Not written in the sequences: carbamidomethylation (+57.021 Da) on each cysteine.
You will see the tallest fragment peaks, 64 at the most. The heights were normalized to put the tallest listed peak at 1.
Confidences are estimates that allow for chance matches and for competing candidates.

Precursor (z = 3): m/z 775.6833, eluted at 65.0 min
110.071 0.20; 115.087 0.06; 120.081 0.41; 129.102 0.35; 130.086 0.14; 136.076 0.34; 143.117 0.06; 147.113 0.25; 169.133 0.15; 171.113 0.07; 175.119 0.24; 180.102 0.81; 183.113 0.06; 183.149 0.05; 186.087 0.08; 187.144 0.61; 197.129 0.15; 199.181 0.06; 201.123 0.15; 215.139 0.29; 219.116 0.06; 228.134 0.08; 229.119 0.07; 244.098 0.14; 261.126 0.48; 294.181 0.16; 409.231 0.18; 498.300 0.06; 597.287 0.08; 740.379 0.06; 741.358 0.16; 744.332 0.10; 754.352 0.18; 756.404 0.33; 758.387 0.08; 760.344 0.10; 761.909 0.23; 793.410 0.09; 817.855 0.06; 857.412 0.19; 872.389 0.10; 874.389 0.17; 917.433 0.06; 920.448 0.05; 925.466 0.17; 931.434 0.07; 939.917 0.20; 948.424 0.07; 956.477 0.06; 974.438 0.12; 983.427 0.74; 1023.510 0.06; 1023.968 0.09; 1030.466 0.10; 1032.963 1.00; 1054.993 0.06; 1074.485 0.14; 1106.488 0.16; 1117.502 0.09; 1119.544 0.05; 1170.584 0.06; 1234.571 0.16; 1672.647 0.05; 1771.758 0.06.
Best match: LM[Oxidation]VSMLDRDMSGTMGFNEFK, 99%
Modified residues: oxidation on M2
Molecular formula: C98H157N25O32S4
Precursor error: -1.2 ppm
What each peak is: y(18)(2+) 1032.96; y(17)(2+) 983.43; b(2) 261.13; F immonium 120.08; y(1)-H2O 129.10; y(1) 147.11; y(16)(2+) 939.92; precursor-CH4SO(3+) 754.35; y(15)(2+) 874.39; y(2) 294.18; y(19)(2+) 1106.49; y(6) 741.36; b(2)-CH4SO 197.13; internal LD-CO 201.12; y(1)-NH3 130.09; y(19)-CH4SO(2+) 1074.49; y(17)-H2O(2+) 974.44; y(13)(2+) 760.34; y(7) 872.39; y(9) 1030.47; y(10) 1117.50; y(18)-H2O(2+) 1023.97; internal LD 229.12; y(14)(2+) 817.86; b(16)-NH3 1771.76

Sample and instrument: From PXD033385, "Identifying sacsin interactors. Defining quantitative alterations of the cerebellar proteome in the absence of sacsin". The study's record names Homo sapiens and Mus musculus. The sample: strain: C57BL/6; material: cerebellum; genotype: Sacs knockout; extract: whole tissue lysate (8 M urea); method: Orbitrap Exploris 480. The protein sample was treated with trypsin for digestion. MS2 fragmentation method: HCD.